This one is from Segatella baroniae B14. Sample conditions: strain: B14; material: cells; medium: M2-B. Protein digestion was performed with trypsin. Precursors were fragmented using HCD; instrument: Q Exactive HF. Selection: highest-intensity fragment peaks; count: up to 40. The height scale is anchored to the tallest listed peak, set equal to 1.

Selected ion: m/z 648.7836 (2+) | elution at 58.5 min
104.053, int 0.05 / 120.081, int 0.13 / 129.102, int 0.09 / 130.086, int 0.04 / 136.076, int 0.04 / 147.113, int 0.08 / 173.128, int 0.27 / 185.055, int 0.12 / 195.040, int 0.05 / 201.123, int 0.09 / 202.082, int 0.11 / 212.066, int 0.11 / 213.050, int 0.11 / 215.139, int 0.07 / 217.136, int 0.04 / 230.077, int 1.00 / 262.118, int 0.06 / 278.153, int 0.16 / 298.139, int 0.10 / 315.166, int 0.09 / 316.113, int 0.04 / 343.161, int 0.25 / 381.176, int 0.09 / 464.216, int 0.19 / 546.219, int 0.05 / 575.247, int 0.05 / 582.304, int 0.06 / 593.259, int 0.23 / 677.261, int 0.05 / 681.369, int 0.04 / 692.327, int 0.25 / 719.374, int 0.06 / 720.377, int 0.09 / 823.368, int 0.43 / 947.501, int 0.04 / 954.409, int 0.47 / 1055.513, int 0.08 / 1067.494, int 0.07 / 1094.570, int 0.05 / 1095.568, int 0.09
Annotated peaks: 147.11 [y1 +K], 278.15 [y2 +M], 464.22 [y4 +GE], 593.26 [y5 +E], 692.33 [y6 +V], 823.37 [y7 +M], 954.41 [y8 +M], 1067.49 [y9 +I], 230.08 [b2 +DN], 343.16 [b3 +I], 129.10 [y1-H2O], 130.09 [y1-NH3], 575.25 [y5-H2O], 212.07 [b2-H2O], 213.05 [b2-NH3], 202.08 [a2], 315.17 [a3], 316.11 [internal EGE], 104.05 [Imm-M]
Potential peptides:
- DNIMMVEGEMK (almost certain, 99%)
Mods: none | Molecular formula: C52H89N13O19S3 | Precursor mass error: -2.6 ppm | Share of listed intensity explained: 69% | Bonds covered: 8 of 10 | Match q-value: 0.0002 | Protein: Polyribonucleotide nucleotidyltransferase (pnp, D8DXI4) | Organism: Segatella baroniae | Neutral mass: 1295.553 Da | Residues whose order the peaks leave open: D1-N2, G8-E9